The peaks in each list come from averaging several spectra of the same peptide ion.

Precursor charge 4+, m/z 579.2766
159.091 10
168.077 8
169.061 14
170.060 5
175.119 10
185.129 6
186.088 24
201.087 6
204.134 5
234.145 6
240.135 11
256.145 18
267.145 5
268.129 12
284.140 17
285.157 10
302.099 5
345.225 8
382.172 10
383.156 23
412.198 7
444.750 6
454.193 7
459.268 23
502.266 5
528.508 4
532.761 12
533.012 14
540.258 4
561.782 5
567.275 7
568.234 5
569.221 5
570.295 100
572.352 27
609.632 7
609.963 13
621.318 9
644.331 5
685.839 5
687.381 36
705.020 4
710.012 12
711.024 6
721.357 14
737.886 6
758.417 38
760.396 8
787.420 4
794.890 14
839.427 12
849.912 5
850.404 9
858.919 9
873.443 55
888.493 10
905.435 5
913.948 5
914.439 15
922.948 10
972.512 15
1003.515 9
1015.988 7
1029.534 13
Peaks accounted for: y2 +GK = 204.134; y7 = 760.396; y8 +K = 888.493; y8++ = 444.750; y9 +N[+0.9840] = 1003.515; y9++ = 502.266; y11++ +TH = 621.318; y12++ +E = 685.839; y13++ +A = 721.357; y14++ +F = 794.890; y15++ +Q = 858.919; y16++ +Q = 922.948; y17++ +W = 1015.988; y18+++ +P = 710.012; y18++++ = 532.761; y10-H2O++ = 561.782; y15-H2O++ = 849.912; y15-NH3++ = 850.404; y16-H2O++ = 913.948; y16-NH3++ = 914.439; b2-H2O = 169.061; internal-PWQ = 412.198; internal-PWQQ = 540.258; Imm-W = 159.091; y18++++ M+1 = 533.012
Peptide: AN[+0.9840]PWQQFAETHN[+0.9840]KGDRVEGK
Posterior probability: 0.98
PTMs: deamidation on N2 and deamidation on N12
Formula: C100H148N30O34
Theoretical neutral mass: 2313.0774 Da
Backbone bonds with an ion: 12 of 19
Organism: Escherichia coli

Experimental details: Organism of origin: Escherichia coli. The data were collected using HCD fragmentation.